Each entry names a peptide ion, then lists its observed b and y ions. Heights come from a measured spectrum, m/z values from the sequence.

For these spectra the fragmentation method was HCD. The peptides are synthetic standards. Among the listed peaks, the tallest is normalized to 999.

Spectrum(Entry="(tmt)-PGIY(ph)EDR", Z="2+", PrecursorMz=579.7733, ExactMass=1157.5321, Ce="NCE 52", peaks={
    175.119: (999, "y1"),
    290.146: (290, "y2"),
    327.223: (20, "b1"),
    384.244: (490, "b2"),
    419.188: (40, "y3"),
    497.328: (230, "b3"),
    662.218: (20, "y4"),
    740.358: (20, "b4"),
    832.324: (20, "y6")
})

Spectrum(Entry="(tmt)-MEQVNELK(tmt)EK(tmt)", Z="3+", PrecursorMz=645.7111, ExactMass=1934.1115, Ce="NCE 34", peaks={
    361.211: (579, "b1"),
    376.276: (619, "y1"),
    431.792: (300, "y3++"),
    488.334: (979, "y4++"),
    490.253: (609, "b2"),
    505.318: (629, "y2"),
    552.855: (240, "y5++"),
    609.877: (509, "y6++"),
    618.312: (579, "b3"),
    659.411: (569, "y7++"),
    715.908: (470, "b8++"),
    717.380: (270, "b4"),
    723.440: (809, "y8++"),
    780.429: (500, "b9++"),
    787.961: (999, "y9++"),
    831.423: (170, "b5"),
    862.576: (250, "y3"),
    960.466: (519, "b6"),
    975.660: (150, "y4"),
    1073.550: (150, "b7"),
    1218.746: (130, "y6")
})

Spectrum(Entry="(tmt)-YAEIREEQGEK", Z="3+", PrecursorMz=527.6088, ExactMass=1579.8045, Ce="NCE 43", peaks={
    147.113: (669, "y1"),
    276.155: (50, "y2"),
    333.177: (130, "y3"),
    393.234: (390, "b1"),
    431.753: (230, "b5++"),
    461.235: (30, "y4"),
    464.271: (480, "b2"),
    494.757: (160, "y8++"),
    496.274: (200, "b6++"),
    560.795: (759, "b7++"),
    590.278: (30, "y5"),
    593.313: (999, "b3"),
    594.796: (20, "y10++"),
    624.825: (400, "b8++"),
    653.335: (509, "b9++"),
    706.397: (180, "b4"),
    717.857: (210, "b10++"),
    719.321: (50, "y6"),
    1120.584: (50, "b7"),
    1188.585: (30, "y10")
})

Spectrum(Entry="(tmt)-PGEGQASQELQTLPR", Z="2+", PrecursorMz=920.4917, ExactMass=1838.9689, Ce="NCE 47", peaks={
    175.119: (874, "y1"),
    272.172: (999, "y2"),
    327.223: (47, "b1"),
    384.244: (453, "b2"),
    385.256: (281, "y3"),
    486.303: (234, "y4"),
    513.287: (718, "b3"),
    570.308: (406, "b4"),
    614.362: (62, "y5"),
    698.367: (812, "b5"),
    727.446: (187, "y6"),
    769.404: (390, "b6"),
    856.436: (281, "b7"),
    984.495: (219, "b8"),
    1071.579: (31, "y9"),
    1113.537: (234, "b9"),
    1142.616: (31, "y10"),
    1226.621: (47, "b10"),
    1327.696: (31, "y12")
})

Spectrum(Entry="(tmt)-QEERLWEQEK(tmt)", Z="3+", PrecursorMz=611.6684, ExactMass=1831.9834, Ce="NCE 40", peaks={
    358.229: (599, "b1"),
    376.276: (999, "y1"),
    386.711: (509, "b4++"),
    443.253: (50, "b5++"),
    487.271: (679, "b2"),
    505.318: (699, "y2"),
    536.293: (100, "b6++"),
    600.814: (310, "b7++"),
    609.346: (270, "y7++"),
    633.377: (759, "y3"),
    664.843: (170, "b8++"),
    673.867: (450, "y8++"),
    729.365: (200, "b9++"),
    738.388: (579, "y9++"),
    762.419: (529, "y4"),
    772.415: (60, "b4"),
    885.499: (50, "b5"),
    948.499: (230, "y5"),
    1061.583: (140, "y6"),
    1071.578: (30, "b6"),
    1200.621: (50, "b7")
})

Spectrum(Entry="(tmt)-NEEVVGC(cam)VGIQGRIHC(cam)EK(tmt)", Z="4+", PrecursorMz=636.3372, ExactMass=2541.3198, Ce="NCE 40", peaks={
    333.178: (10, "y3++"),
    344.213: (60, "b1"),
    376.276: (260, "y1"),
    401.708: (40, "y4++"),
    457.257: (10, "y9+++"),
    473.256: (230, "b2"),
    476.264: (10, "y10+++"),
    505.318: (100, "y2"),
    536.300: (20, "y6++"),
    564.811: (180, "y7++"),
    602.298: (999, "b3"),
    628.840: (340, "y8++"),
    665.349: (170, "y3"),
    685.382: (160, "y9++"),
    701.367: (969, "b4"),
    713.893: (859, "y10++"),
    763.427: (260, "y11++"),
    800.435: (250, "b5"),
    802.408: (120, "y4"),
    814.425: (20, "b13++"),
    843.443: (100, "y12++"),
    857.457: (260, "b6"),
    871.953: (300, "y13++"),
    915.492: (70, "y5"),
    921.487: (60, "y14++"),
    1017.487: (100, "b7"),
    1019.512: (20, "b16++"),
    1116.556: (30, "b8"),
    1173.577: (40, "b9"),
    1256.673: (20, "y8")
})

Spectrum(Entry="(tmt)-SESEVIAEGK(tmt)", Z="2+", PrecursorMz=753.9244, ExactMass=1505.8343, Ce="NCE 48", peaks={
    317.202: (450, "b1"),
    376.276: (170, "y1"),
    433.297: (360, "y2"),
    446.245: (420, "b2"),
    533.277: (330, "b3"),
    562.340: (100, "y3"),
    633.377: (140, "y4"),
    662.319: (999, "b4"),
    746.461: (60, "y5"),
    761.388: (350, "b5"),
    845.529: (20, "y6"),
    874.472: (100, "b6"),
    945.509: (40, "b7")
})

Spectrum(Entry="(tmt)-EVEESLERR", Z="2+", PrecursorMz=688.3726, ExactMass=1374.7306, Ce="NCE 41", peaks={
    175.119: (999, "y1"),
    331.220: (210, "y2"),
    359.213: (260, "b1"),
    458.281: (130, "b2"),
    587.324: (200, "b3"),
    601.317: (40, "b8++"),
    716.366: (180, "b4"),
    803.398: (200, "b5"),
    916.482: (90, "b6"),
    1017.532: (60, "y8"),
    1045.525: (130, "b7"),
    1201.626: (90, "b8")
})